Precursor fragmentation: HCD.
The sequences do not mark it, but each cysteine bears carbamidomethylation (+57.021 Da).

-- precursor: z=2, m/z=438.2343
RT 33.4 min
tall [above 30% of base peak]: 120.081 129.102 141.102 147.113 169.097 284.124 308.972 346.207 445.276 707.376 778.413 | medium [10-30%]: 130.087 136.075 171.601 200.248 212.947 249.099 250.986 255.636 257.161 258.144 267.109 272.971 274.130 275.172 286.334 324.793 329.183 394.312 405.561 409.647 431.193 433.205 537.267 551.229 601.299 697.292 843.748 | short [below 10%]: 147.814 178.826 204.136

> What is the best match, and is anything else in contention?
PADFVAQK (0.99)

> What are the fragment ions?
- y3+, 346.207
- y6+, 707.376
- y7+, 778.413
- a2+, 141.102
- b3+, 284.124
- y1+, 147.113
- y1-H2O+, 129.102
- imm F, 120.081
- y4+, 445.276
- b2+, 169.097
- y2-NH3+, 258.144
- b6+, 601.299
- y2+, 275.172
- internal ADFV, 433.205
- b4+, 431.193
- y2-H2O+, 257.161
- y3-NH3+, 329.183
- y1-NH3+, 130.087